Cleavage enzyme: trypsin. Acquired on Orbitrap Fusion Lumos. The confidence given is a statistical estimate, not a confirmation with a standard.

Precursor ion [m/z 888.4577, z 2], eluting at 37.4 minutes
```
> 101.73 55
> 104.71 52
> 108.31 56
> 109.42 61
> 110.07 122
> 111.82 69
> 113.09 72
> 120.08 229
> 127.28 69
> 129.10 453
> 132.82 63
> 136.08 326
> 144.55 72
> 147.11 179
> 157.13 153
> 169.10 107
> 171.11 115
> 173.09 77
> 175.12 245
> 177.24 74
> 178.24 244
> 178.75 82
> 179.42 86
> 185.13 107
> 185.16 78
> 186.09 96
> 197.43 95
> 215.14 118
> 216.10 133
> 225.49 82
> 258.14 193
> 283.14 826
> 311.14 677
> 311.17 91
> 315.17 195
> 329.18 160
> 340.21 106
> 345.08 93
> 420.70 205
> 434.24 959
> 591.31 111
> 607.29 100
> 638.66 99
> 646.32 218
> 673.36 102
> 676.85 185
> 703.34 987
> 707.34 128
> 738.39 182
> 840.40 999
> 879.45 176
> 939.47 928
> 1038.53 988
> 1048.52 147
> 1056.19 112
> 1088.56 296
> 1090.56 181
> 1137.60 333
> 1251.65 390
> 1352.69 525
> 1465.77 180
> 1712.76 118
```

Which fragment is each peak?
175.12 y1 +R, 434.24 y4 +GTT, 646.32 y6 +PD, 703.34 y7 +G, 840.40 y8 +H, 420.70 y8^2, 939.47 y9 +V, 1038.53 y10 +V, 1137.60 y11 +V, 1251.65 y12 +N, 1352.69 y13 +T, 676.85 y13^2, 1465.77 y14 +I, 311.14 b2 +FY, 738.39 b6, 283.14 a2, 879.45 precursor-18^2, 215.14 internal IT, 216.10 internal TN, 311.17 internal ITN-18, 315.17 internal TNV, 329.18 internal ITN, 110.07 imm(H), 120.08 imm(F), 136.08 imm(Y)

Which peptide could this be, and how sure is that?
FYITNVVVHGPDGTTR - firm

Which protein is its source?
Gliding motility protein GldM (CTM58_06745, A0A2G9IHS1), residues 502 to 517; it is shared, with other genes numbering 9.